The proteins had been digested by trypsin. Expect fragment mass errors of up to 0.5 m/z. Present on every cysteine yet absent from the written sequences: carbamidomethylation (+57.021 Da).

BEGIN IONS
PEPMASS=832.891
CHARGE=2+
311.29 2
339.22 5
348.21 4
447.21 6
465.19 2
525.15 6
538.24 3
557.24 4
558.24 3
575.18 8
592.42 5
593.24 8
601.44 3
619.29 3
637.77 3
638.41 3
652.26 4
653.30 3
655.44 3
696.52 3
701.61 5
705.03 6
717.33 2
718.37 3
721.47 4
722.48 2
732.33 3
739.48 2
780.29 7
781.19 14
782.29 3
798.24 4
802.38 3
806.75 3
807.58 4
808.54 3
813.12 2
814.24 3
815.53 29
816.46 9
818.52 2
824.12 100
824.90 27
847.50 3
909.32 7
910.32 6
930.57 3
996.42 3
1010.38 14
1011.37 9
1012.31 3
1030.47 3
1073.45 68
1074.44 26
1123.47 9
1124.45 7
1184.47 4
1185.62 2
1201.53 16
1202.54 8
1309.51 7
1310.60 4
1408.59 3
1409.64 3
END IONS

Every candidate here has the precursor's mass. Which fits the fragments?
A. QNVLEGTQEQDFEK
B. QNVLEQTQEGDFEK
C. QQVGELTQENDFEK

Option C: QQVGELTQENDFEK. Match counts for b and y ions: 1 for A, 2 for B and 10 for C.

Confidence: 99%
Fragment matches: [(538.24, "y4"), (652.26, "y5"), (781.19, "y6"), (909.32, "y7"), (1010.38, "y8"), (1123.47, "y9"), (1309.51, "y11"), (1408.59, "y12"), (339.22, "b3-NH3"), (525.15, "b5-NH3"), (996.42, "b9-NH3"), (824.12, "prec-H2O++"), (782.29, "y6 13C"), (1011.37, "y8 13C"), (1124.45, "y9 13C"), (1310.60, "y11 13C"), (1409.64, "y12 13C")]